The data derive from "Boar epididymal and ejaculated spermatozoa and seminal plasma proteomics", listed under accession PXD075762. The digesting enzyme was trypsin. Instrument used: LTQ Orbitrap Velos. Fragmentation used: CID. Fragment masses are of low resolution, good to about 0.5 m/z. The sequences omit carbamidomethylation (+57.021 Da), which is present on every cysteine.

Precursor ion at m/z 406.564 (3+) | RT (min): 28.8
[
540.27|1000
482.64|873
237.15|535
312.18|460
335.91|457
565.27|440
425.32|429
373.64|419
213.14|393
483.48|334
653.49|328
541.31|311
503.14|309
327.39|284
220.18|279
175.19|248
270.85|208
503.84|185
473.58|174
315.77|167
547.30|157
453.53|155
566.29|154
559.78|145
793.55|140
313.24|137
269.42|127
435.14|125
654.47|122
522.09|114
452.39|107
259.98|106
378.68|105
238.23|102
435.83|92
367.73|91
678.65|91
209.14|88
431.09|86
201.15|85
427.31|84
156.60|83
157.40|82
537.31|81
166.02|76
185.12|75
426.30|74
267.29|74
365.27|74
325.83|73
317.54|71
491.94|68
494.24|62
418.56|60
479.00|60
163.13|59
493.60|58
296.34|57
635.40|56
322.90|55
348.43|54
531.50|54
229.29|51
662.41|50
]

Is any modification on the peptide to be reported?
No modification to report.

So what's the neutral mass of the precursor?
It is 1216.670 Da, since (m/z − 1.00728) × 3 gives that value.

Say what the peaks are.
175.19 y1 +R, 312.18 y2 +H, 156.60 y2²⁺, 425.32 y3 +L, 213.14 y3²⁺, 540.27 y4 +D, 270.85 y4²⁺, 653.49 y5 +L, 327.39 y5²⁺, 427.31 y7²⁺ +SL, 559.78 y9²⁺ +HQ, 373.64 y9³⁺, 237.15 b2 +VH, 365.27 b3 +Q, 452.39 b4 +S, 565.27 b5 +L, 793.55 b7 +LD, 635.40 y5-H2O, 547.30 b5-H2O, 209.14 a2, 426.30 y3 M+1, 541.31 y4 M+1, 566.29 b5 M+1, 654.47 y5 M+1

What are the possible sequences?
VHQSLLDLHR - 0.99

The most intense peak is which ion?
m/z 540.27 is assigned as y4, that is, the last 4 residues (DLHR), charge 1+.